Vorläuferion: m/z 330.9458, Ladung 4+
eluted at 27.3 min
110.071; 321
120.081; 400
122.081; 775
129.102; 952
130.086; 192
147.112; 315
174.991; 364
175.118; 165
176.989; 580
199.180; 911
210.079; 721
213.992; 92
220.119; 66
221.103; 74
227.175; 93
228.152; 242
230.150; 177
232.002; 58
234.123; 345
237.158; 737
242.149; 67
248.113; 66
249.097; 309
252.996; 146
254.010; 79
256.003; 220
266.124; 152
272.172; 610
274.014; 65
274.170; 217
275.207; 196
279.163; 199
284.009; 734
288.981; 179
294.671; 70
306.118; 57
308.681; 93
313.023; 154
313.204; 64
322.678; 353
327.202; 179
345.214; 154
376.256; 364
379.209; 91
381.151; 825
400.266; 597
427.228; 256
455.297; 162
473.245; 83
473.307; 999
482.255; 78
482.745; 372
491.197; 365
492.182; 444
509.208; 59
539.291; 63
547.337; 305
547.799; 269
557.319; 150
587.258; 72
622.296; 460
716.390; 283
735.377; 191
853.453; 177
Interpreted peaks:
  147.112 y_1
  275.207 y_2
  376.256 y_3
  473.307 y_4
  237.158 y_4(2+)
  294.671 y_5(2+)
  716.390 y_7
  853.453 y_8
  427.228 y_8(2+)
  547.799 y_10(2+)
  227.175 b_2
  129.102 y_1-H2O
  130.086 y_1-NH3
  455.297 y_4-H2O
  228.152 y_4-H2O(2+)
  482.255 y_9-H2O(2+)
  482.745 y_9-NH3(2+)
  539.291 y_10-NH3(2+)
  199.180 a_2
  266.124 int(HGA)
  327.202 int(PTK)
  379.209 int(LQH)
  381.151 int(HGAD)
  110.071 immonium H
Top hit: LLLQHGADPTKK - high
Modifications: none; Calculated mass: 1319.7561 Da; Intensity explained: 45%; Bonds covered: 8 of 11; Protein match: Poly [ADP-ribose] polymerase tankyrase-2 (TNKS2, Q9H2K2); Species: Homo sapiens; Stretches of unproven order: L3-Q4, G6-A7

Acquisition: Source organism: Homo sapiens. The digest was prepared with trypsin. For these spectra the fragmentation method was HCD.